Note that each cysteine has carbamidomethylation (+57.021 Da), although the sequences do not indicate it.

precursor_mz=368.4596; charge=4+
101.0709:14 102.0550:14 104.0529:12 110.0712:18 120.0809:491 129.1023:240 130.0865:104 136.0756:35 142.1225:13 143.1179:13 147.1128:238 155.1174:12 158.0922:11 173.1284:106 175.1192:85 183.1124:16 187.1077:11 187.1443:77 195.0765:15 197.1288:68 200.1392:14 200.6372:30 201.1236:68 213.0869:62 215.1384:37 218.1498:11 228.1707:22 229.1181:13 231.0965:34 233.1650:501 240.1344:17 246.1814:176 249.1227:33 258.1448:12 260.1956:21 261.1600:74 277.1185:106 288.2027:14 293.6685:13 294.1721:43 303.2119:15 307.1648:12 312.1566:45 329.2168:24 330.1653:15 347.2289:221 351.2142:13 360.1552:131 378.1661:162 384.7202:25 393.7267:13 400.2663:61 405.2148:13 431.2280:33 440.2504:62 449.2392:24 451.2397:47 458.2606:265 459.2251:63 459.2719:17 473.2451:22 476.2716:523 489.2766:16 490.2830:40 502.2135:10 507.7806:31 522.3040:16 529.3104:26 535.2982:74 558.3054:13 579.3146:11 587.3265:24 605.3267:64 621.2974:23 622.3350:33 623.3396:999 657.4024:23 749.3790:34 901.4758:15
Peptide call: ELLTLDEKEPKR, fairly high, 90%
Error: +0.2 ppm
Backbone bonds with an ion: 9 of 11
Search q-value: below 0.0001
Protein match: Small ribosomal subunit protein uS4 (DPMN_034282, A0A9D4M6J5)
Measured neutral mass: 1469.809 Da
Order not shown by the fragments: E1-L3
What each peak is: 102.0550: a1 | 158.0922: y1-NH3 | 175.1192: y1 | 200.6372: y3²⁺ | 215.1384: a2 | 303.2119: y2 | 384.7202: y6-H2O²⁺ | 393.7267: y6²⁺ | 400.2663: y3 | 451.2397: y7²⁺ | 507.7806: y8²⁺ | 529.3104: y4 | 558.3054: y9²⁺ | 657.4024: y5 | 901.4758: y7

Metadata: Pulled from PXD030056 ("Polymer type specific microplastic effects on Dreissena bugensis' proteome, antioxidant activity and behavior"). Biological source: Dreissena rostriformis bugensis. Experimental condition: material: digestive gland. Proteins were proteolysed with trypsin. Data acquired on Q Exactive HF-X.